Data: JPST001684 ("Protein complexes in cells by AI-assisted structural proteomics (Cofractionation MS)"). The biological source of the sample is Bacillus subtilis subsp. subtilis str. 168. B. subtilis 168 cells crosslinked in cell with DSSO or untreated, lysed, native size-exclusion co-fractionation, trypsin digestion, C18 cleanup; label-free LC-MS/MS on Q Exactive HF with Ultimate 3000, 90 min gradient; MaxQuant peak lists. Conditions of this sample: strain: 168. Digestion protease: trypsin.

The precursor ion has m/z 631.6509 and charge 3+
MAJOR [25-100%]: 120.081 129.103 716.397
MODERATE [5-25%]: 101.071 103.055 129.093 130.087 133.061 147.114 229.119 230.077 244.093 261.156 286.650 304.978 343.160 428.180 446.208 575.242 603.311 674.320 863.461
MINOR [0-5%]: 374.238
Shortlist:
* FPSNEVLDQFLNDLNK: near certain, 99%
Modified residues: none; Molecular formula: C85H129N21O28; Theoretical neutral mass: 1891.9316 Da; Mass error: -0.4 ppm; Bonds covered: 9 of 15; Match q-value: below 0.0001; From protein: HTH-type transcriptional regulator LrpA (lrpA, P96652); Residues: 109-124; Taxon: Bacillus subtilis
Fragment assignments: 120.081 immonium F, 716.397 y6, 129.103 y1-H2O, 603.311 y5, 261.156 y2, 244.093 int(NE), 575.242 b5, 674.320 b6, 147.114 y1, 229.119 int(EV), 343.160 int(NEV), 428.180 int(PSNE), 101.071 immonium Q, 130.087 y1-NH3, 863.461 y7, 230.077 int(ND), 446.208 b4, 374.238 y3